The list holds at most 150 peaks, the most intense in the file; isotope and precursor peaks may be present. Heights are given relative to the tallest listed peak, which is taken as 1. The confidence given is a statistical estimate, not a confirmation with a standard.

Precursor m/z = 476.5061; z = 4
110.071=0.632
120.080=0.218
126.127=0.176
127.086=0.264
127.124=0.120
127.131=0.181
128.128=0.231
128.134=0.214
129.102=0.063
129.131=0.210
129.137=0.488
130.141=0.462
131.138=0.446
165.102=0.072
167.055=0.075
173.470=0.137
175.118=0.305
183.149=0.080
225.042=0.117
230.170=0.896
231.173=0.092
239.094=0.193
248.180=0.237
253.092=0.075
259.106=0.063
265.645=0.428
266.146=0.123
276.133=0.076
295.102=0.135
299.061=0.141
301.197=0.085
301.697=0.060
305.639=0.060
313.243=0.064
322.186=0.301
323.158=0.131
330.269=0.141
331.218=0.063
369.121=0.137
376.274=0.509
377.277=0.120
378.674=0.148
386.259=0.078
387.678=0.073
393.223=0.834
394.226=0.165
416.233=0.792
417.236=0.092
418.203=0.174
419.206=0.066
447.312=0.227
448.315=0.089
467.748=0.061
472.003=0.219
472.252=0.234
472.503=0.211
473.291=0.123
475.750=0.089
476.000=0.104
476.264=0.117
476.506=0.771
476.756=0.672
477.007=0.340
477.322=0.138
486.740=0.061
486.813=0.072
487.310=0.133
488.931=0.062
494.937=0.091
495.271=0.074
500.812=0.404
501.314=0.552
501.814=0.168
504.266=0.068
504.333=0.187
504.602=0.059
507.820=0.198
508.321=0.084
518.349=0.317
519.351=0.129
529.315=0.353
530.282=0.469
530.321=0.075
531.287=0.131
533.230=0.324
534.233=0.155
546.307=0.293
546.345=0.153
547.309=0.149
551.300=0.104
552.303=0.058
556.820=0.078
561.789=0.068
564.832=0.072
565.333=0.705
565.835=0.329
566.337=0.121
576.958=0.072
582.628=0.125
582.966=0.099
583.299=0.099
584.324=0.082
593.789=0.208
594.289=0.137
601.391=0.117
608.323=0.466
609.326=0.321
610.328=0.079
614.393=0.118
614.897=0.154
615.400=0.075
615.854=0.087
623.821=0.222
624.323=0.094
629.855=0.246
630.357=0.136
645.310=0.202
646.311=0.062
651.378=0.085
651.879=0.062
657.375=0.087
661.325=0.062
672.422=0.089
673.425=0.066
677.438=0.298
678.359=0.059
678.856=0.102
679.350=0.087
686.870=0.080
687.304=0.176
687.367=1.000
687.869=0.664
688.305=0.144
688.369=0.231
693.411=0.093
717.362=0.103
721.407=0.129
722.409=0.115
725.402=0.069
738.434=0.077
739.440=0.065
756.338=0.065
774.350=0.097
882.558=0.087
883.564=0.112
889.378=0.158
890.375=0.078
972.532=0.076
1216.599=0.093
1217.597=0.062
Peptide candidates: {"(tmt)-ADLQK(tmt)DEDHAFR": "99%"}
Modifications: a TMT 6/10/11-plex tag on the N-terminus and a TMT 6/10/11-plex tag on K5
Error: -2.5 ppm
Explained intensity: 58%
Protein: Small ribosomal subunit protein eS1 (RPS1, G0S7T8)
Species: Chaetomium thermophilum
Termini: one end was not made by the enzyme
Annotation: 175.118 is y1 +R, 322.186 is y2 +F, 393.223 is y3 +A, 530.282 is y4 +H, 265.645 is y4^2, 645.310 is y5 +D, 323.158 is y5^2, 774.350 is y6 +E, 387.678 is y6^2, 889.378 is y7 +D, 623.821 is y8^2 +K(tmt), 416.233 is b2 +(tmt)-AD, 529.315 is b3 +L, 657.375 is b4 +Q, 507.820 is b5^2 +K(tmt), 565.333 is b6^2 +D, 629.855 is b7^2 +E, 687.367 is b8^2 +D, 504.266 is b9^3 +H, 756.338 is y6-18, 378.674 is y6-18^2, 556.820 is b6-17^2, 678.359 is b8-18^2, 678.856 is b8-17^2, 472.003 is precursor-18^4, 472.252 is precursor-17^4, 476.506 is precursor^4, 253.092 is int. DH, 473.291 is int. K(tmt)D, 717.362 is int. K(tmt)DED, 110.071 is immonium H, 120.080 is immonium F, 230.170 is cleaved tag, 126.127 is reporter, 127.124 is reporter, 127.131 is reporter, 128.128 is reporter, 128.134 is reporter, 129.131 is reporter, 129.137 is reporter, 130.141 is reporter, 131.138 is reporter, 231.173 is cleaved tag 13C, 266.146 is y4^2 13C, 394.226 is y3 13C, 417.236 is b2 13C, 472.503 is precursor-17^4 13C, 476.756 is precursor^4 13C, 477.007 is precursor^4 13C2, 504.602 is b9^3 13C, 508.321 is b5^2 13C, 530.321 is b3 13C, 531.287 is y4 13C, 565.835 is b6^2 13C, 566.337 is b6^2 13C2, 624.323 is y8^2 13C, 630.357 is b7^2 13C, 646.311 is y5 13C, 687.869 is b8^2 13C, 688.369 is b8^2 13C2, 890.375 is y7 13C

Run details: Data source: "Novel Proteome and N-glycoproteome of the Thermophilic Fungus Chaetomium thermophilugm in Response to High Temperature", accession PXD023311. The sample analysed here came from Thermochaetoides thermophila. Sample details: strain: CGMCC 3.17990; material: mycelium; medium: CCM medium; time: 3 days growth; temperature: 30, 50 and 55 °C mixed in one TMT set; fraction: 7. Digestion: trypsin. Precursors were fragmented using HCD; instrument: Q Exactive Plus.